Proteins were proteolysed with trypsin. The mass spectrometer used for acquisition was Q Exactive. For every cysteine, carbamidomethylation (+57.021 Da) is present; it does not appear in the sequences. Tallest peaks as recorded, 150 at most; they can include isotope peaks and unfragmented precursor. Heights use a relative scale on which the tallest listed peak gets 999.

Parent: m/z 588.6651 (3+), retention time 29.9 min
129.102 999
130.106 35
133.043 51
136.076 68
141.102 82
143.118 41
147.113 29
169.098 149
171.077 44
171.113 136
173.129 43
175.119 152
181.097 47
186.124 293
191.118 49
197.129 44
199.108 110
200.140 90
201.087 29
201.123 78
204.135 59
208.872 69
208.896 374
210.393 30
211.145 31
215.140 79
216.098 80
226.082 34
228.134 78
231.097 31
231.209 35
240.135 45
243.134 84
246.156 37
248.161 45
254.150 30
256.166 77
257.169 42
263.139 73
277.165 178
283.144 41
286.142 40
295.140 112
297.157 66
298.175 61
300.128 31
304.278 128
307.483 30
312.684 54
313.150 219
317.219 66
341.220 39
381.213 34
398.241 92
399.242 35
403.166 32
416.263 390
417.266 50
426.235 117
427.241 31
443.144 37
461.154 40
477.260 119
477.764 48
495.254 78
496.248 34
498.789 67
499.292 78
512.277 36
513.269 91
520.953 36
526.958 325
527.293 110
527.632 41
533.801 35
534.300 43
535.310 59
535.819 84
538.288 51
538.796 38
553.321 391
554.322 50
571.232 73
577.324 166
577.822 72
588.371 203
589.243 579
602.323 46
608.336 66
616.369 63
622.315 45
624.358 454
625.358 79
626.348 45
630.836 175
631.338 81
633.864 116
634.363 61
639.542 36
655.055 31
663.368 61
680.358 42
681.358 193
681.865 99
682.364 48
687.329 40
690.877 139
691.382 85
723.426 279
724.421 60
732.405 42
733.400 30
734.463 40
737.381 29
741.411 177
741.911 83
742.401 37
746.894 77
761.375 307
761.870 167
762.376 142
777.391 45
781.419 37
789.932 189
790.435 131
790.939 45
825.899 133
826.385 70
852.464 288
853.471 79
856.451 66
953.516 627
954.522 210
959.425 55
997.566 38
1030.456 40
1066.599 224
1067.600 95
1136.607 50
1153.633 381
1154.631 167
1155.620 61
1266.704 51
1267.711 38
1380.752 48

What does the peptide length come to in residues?
Residue count: 17.

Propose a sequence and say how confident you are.
GKPTNLSITEVAHGLAR (99%)

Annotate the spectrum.
143.12 (internal VA-CO); 169.10 (b_2-NH3); 171.11 (internal VA); 173.13 (internal LS-CO); 175.12 (y_1); 181.10 (internal PT-H2O); 186.12 (b_2); 197.13 (internal IT-H2O); 199.11 (internal PT); 200.14 (internal NL-CO); 201.12 (internal LS); 215.14 (internal IT); 216.10 (internal TN); 228.13 (internal NL); 231.10 (internal TE); 246.16 (y_2); 277.17 (y_5++); 295.14 (internal PTN-H2O); 312.68 (y_6++); 313.15 (internal PTN); 416.26 (y_4); 417.27 (y_4 iso1); 426.24 (internal PTNL); 427.24 (internal PTNL iso1); 477.26 (y_9++); 477.76 (y_9++ iso1); 512.28 (b_10-H2O++); 513.27 (internal PTNLS); 526.96 (y_15+++); 527.29 (y_15+++ iso1); 527.63 (y_15+++ iso2); 533.80 (y_10++); 534.30 (y_10++ iso1); 553.32 (y_5); 554.32 (y_5 iso1); 577.32 (y_11++); 577.82 (y_11++ iso1); 624.36 (y_6); 625.36 (y_6 iso1); 626.35 (internal PTNLSI); 633.86 (y_12++); 634.36 (y_12++ iso1); 681.36 (b_7-NH3); 682.36 (b_7-NH3 iso1); 690.88 (y_13++); 691.38 (y_13++ iso1); 723.43 (y_7); 732.41 (y_14-H2O++); 741.41 (y_14++); 741.91 (y_14++ iso1); 781.42 (y_15-NH3++); 789.93 (y_15++); 790.44 (y_15++ iso1); 790.94 (y_15++ iso2); 852.46 (y_8); 853.47 (y_8 iso1); 953.52 (y_9); 954.52 (y_9 iso1); 1066.60 (y_10); 1067.60 (y_10 iso1); 1136.61 (y_11-NH3); 1153.63 (y_11); 1154.63 (y_11 iso1); 1266.70 (y_12); 1267.71 (y_12 iso1); 1380.75 (y_13)